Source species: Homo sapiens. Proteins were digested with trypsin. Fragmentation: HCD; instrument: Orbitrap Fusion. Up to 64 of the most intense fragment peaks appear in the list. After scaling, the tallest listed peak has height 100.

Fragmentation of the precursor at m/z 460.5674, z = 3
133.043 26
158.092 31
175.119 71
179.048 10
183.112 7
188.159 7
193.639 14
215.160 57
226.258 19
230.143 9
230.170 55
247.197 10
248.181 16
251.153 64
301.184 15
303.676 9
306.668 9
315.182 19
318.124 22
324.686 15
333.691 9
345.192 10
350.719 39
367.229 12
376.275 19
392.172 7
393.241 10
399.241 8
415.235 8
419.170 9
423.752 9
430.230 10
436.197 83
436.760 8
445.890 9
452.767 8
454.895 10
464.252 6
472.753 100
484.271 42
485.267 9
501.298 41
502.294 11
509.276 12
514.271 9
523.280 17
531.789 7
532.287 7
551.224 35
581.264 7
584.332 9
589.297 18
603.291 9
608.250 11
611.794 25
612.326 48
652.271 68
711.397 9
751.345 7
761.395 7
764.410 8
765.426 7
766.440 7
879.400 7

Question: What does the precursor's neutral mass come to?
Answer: 1378.680 Da, where the mass equals 3 times (m/z − 1.00728).

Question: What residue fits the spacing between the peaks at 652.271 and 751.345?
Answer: They sit 99.074 apart, and that matches valine (V) (residue mass 99.068).

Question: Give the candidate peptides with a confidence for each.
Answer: (+229.16)-RDQVTDTC(+57.02)R
P(correct): 0.99

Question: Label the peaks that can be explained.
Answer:
| m/z | ion |
|---|---|
| 472.753 | b6 2+ |
| 436.197 | y3 |
| 175.119 | y1 |
| 652.271 | y5 |
| 251.153 | b2 2+ |
| 230.170 | tag ion |
| 612.326 | b3-NH3 |
| 484.271 | b2-NH3 |
| 501.298 | b2 |
| 551.224 | y4 |
| 158.092 | y1-NH3 |
| 133.043 | C(cam) immonium |
| 318.124 | y2-NH3 |
| 315.182 | b3 2+ |
| 523.280 | b7 2+ |
| 193.639 | b1 2+ |
| 454.895 | precursor-NH3 3+ |
| 603.291 | b8 2+ |
| 419.170 | y3-NH3 |
| 514.271 | b7-H2O 2+ |
| 711.397 | b4-NH3 |
| 306.668 | b3-NH3 2+ |
| 415.235 | b5 2+ |
| 751.345 | y6 |
| 879.400 | y7 |

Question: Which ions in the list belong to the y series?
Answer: y1, y3, y4, y5, y6 and y7.